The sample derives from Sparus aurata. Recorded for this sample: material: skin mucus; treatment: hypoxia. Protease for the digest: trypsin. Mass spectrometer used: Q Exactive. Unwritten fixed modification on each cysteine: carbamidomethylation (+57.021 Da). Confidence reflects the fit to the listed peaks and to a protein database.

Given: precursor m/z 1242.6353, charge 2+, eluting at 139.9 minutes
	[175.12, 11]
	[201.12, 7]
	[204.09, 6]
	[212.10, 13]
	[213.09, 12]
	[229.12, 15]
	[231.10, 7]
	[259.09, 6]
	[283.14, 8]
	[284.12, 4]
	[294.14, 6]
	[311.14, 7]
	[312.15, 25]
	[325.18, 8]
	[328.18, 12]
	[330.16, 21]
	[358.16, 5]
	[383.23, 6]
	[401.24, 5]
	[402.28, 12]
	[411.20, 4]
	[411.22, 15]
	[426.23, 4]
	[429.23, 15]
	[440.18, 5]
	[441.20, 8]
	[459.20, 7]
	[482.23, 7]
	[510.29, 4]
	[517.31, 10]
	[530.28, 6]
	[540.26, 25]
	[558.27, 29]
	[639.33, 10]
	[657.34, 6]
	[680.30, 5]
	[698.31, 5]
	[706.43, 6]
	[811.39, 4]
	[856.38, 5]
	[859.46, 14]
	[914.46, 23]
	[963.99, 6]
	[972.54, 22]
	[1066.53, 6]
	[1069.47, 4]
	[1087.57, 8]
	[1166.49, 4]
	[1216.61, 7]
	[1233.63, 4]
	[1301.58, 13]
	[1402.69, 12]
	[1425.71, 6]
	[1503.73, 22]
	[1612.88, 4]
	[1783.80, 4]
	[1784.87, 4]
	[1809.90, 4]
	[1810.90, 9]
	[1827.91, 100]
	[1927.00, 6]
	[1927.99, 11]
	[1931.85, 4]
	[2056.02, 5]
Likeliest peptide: ETVVEVPNITWEDIGGLDDVKR
Confidence: very high, 99%
Modified residues: none | Molecular formula: C109H174N28O38 | Theoretical neutral mass: 2483.2544 Da | Intensity explained: 75% | Bonds covered: 14 of 21 | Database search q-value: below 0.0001 | Source protein: Transitional endoplasmic reticulum ATPase (VCP, A0A671VWG5) | Residues: 466-487 | Order taken from the database: E1-T2, P7-I9, G15-D18, V20-K21
Annotation: 175.12 (y1), 201.12 (internal TV), 212.10 (internal PN), 213.09 (b2-H2O), 229.12 (internal VE), 231.10 (b2), 312.15 (b3-H2O), 325.18 (internal PNI), 328.18 (internal VVE), 330.16 (b3), 358.16 (internal EDI), 401.24 (a4), 402.28 (y3), 411.22 (b4-H2O), 426.23 (internal PNIT), 429.23 (b4), 517.31 (y4), 530.28 (a5), 540.26 (b5-H2O), 558.27 (b5), 639.33 (b6-H2O), 657.34 (b6), 859.46 (y8), 914.46 (y16^2), 963.99 (y17^2), 972.54 (y9), 1087.57 (y10), 1216.61 (y11), 1233.63 (parent-H2O^2), 1402.69 (y12), 1503.73 (y13), 1809.90 (y16-H2O), 1810.90 (y16-NH3), 1827.91 (y16), 2056.02 (y18)